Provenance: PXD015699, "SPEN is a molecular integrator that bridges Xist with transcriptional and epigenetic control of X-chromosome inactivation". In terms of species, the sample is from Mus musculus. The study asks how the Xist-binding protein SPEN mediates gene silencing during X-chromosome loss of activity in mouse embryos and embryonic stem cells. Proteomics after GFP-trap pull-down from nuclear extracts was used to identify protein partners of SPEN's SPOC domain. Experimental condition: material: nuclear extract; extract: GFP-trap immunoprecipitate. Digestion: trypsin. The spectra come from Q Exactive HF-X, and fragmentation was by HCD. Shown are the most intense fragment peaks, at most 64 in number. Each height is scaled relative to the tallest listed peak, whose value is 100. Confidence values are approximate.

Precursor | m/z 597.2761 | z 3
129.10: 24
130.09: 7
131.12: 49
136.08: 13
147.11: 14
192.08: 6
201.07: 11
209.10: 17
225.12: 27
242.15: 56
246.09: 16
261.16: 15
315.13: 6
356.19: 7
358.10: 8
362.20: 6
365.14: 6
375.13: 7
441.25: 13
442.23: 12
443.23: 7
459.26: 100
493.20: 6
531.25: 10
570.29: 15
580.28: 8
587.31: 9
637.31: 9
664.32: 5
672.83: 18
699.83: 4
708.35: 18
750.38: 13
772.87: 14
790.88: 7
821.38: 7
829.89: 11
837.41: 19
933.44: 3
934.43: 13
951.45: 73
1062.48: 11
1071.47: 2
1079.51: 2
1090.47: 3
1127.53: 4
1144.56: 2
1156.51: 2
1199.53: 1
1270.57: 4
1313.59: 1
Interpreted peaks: 129.10 -> y1-H2O, 130.09 -> y1-NH3, 147.11 -> y1, 246.09 -> b2, 315.13 -> int. NEA, 358.10 -> b3-NH3, 375.13 -> b3, 442.23 -> y7-NH3²⁺, 637.31 -> y10²⁺, 664.32 -> y11-NH3²⁺, 672.83 -> y11²⁺, 699.83 -> y12-NH3²⁺, 708.35 -> y12²⁺, 772.87 -> y13²⁺, 821.38 -> y14-NH3²⁺, 829.89 -> y14²⁺, 1127.53 -> y9-NH3, 1144.56 -> y9
Peptide: MNEAAEEDRQLNNQK
Probability correct: 0.99
Molecular formula: C70H116N24O29S; Calculated mass: 1788.8061 Da; Share of listed intensity explained: 26%; Bond coverage: 7 of 14; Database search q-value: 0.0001; Source protein: Protein IWS1 homolog (Iws1, Q8C1D8); Order not fixed by the main ion series: E7-Q14
Likely also present: LQNSYQPTNK, 2+, precursor 596.80. Ions: 242.15 -> b2, 261.16 -> y2, 356.19 -> b3, 362.20 -> y3, 459.26 -> y4, 587.31 -> y5, 750.38 -> y6, 837.41 -> y7, 951.45 -> y8, 1079.51 -> y9